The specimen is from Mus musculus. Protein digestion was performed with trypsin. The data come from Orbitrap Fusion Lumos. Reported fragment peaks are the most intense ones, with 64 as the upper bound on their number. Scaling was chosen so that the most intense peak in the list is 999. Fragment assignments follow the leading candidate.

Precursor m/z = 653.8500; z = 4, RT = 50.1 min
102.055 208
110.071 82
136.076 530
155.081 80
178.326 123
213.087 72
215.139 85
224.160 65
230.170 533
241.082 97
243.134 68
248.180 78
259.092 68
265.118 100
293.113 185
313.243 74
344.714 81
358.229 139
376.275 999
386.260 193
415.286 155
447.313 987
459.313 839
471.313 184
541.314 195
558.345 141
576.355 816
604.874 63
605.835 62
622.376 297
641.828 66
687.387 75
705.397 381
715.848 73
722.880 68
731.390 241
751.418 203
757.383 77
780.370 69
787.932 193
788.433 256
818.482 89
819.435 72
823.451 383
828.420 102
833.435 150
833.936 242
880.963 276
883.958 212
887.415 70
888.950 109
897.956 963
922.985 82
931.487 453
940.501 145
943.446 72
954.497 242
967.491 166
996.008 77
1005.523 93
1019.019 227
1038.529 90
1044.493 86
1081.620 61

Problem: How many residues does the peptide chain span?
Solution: Peptide length = 18 residues.

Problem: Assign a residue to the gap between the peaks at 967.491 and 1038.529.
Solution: The gap is 71.038, which matches alanine (A), residue mass 71.037.

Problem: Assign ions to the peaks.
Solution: 376.275 (y1 +K(tmt)); 447.313 (y2 +A); 224.160 (y2^2+); 576.355 (y3 +E); 705.397 (y4 +E); 818.482 (y5 +L); 731.390 (y10^2+); 787.932 (y11^2+ +I); 823.451 (y12^2+ +A); 880.963 (y13^2+ +D); 931.487 (y14^2+ +T); 996.008 (y15^2+ +E); 459.313 (b2 +TK(tmt)); 622.376 (b3 +Y); 751.418 (b4 +E); 967.491 (b6 +TD); 1038.529 (b7 +A); 833.435 (b12^2+); 897.956 (b13^2+ +E); 954.497 (b14^2+ +L); 1019.019 (b15^2+ +E); 558.345 (y3-H2O); 687.387 (y4-H2O); 722.880 (y10-NH3^2+); 888.950 (b13-H2O^2+); 215.139 (EL-CO internal); 241.082 (EE-H2O internal); 243.134 (EL internal); 259.092 (EE internal); 265.118 (YE-CO internal); 293.113 (YE internal); 102.055 (Imm-E); 136.076 (Imm-Y); 230.170 (tag ion); 788.433 (y11^2+ 13C); 833.936 (b12^2+ 13C)

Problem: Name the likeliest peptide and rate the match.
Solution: {"TK(tmt)YETDAIQRTEELEEAK(tmt)": "very strong, 99%"}

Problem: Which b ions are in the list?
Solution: b2, b3, b4, b6, b7, b12, b13, b14 and b15.

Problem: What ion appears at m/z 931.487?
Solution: The ion at m/z 931.487 is y14^2+, corresponding to the last 14 residues (TDAIQRTEELEEAK), charge 2+.

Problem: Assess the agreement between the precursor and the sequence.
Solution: A theoretical m/z of 653.8509 puts the error at -1.4 ppm.